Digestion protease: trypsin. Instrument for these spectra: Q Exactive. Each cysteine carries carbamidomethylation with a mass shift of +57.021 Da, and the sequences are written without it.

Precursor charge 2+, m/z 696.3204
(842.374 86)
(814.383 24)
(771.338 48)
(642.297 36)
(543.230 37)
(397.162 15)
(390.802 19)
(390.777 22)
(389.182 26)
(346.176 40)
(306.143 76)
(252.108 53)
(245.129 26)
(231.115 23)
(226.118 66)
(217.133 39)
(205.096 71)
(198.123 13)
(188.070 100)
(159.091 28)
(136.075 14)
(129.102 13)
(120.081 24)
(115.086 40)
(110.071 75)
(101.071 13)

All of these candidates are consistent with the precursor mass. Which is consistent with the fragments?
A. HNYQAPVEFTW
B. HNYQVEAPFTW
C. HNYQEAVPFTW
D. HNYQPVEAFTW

HNYQVEAPFTW, candidate B.

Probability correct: 99%
Labelled peaks:
101.07 Q immonium
110.07 H immonium
120.08 F immonium
136.08 Y immonium
159.09 W immonium
205.10 y1
217.13 internal PF-CO
245.13 internal PF
252.11 b2
306.14 y2
346.18 internal PFT
397.16 b3-H2O
543.23 b4
642.30 b5
771.34 b6
814.38 a7
842.37 b7